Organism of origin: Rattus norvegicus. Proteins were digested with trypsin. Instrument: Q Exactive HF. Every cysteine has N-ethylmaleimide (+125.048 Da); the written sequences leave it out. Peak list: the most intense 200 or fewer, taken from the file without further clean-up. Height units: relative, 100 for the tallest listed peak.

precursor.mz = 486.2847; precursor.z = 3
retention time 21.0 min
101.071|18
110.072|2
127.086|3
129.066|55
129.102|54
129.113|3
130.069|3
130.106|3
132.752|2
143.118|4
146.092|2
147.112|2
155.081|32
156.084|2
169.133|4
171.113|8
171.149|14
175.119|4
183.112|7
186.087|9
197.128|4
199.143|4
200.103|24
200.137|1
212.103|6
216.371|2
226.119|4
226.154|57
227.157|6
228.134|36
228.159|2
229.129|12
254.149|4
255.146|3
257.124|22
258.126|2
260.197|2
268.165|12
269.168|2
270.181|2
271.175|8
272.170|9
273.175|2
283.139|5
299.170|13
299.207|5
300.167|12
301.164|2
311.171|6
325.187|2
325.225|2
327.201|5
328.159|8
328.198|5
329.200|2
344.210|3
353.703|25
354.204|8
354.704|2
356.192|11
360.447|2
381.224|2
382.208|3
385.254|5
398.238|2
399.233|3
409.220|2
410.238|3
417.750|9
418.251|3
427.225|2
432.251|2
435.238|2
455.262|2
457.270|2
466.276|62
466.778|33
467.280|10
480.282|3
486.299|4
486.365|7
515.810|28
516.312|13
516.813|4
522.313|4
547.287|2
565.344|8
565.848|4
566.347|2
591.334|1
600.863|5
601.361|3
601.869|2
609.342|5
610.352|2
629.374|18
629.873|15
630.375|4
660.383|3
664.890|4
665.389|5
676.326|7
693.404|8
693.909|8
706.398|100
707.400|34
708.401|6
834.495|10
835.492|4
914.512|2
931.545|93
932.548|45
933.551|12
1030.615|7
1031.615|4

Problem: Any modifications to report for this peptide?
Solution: No modification to report.

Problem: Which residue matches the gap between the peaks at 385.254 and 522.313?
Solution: Subtraction gives 137.059, which matches the residue mass of histidine (H) (137.059).

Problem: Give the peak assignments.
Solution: 101.071 [a2], 110.072 [imm H], 129.066 [b2], 129.113 [imm R], 130.069 [b2 isotope], 143.118 [int AV-CO], 169.133 [int VP-CO], 171.113 [int AV], 171.149 [int VV-CO], 175.119 [y1], 186.087 [int GAG], 197.128 [int VP], 199.143 [int VV], 200.103 [b3], 226.154 [int PK], 227.157 [int PK isotope], 228.134 [int GAV], 228.159 [int PK 2nd isotope], 229.129 [a4], 255.146 [y2-NH3], 257.124 [b4], 258.126 [b4 isotope], 270.181 [int AVV], 272.170 [y2], 273.175 [y2 isotope], 299.170 [int AGAV], 300.167 [a5], 325.225 [int VPK], 327.201 [int GAVV], 328.159 [b5], 353.703 [y6++], 354.204 [y6++ isotope], 354.704 [y6++ 2nd isotope], 385.254 [y3], 399.233 [a6], 409.220 [b6-H2O], 410.238 [int PKPS], 417.750 [y7++], 418.251 [y7++ isotope], 427.225 [b6], 457.270 [y8-H2O++], 466.276 [y8++], 466.778 [y8++ isotope], 467.280 [y8++ 2nd isotope], 480.282 [precursor-H2O+++], 515.810 [y9++], 516.312 [y9++ isotope], 516.813 [y9++ 2nd isotope], 522.313 [y4], 565.344 [y10++], 565.848 [y10++ isotope], 566.347 [y10++ 2nd isotope], 591.334 [y5-H2O], 600.863 [y11++], 601.361 [y11++ isotope], 601.869 [y11++ 2nd isotope], 609.342 [y5], 629.374 [y12++], 629.873 [y12++ isotope], 630.375 [y12++ 2nd isotope], 660.383 [int PKPSHL], 664.890 [y13++], 665.389 [y13++ isotope], 693.404 [y14++], 693.909 [y14++ isotope], 706.398 [y6], 707.400 [y6 isotope], 708.401 [y6 2nd isotope], 834.495 [y7], 835.492 [y7 isotope], 914.512 [y8-NH3], 931.545 [y8], 932.548 [y8 isotope], 933.551 [y8 2nd isotope], 1030.615 [y9], 1031.615 [y9 isotope]

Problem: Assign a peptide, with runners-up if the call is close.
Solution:
- AGAGAVVPKPSHLPR (0.99)

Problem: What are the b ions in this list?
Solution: b2, b3, b4, b5 and b6.

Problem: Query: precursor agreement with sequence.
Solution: The expected m/z is 486.2843, making the error +0.8 ppm.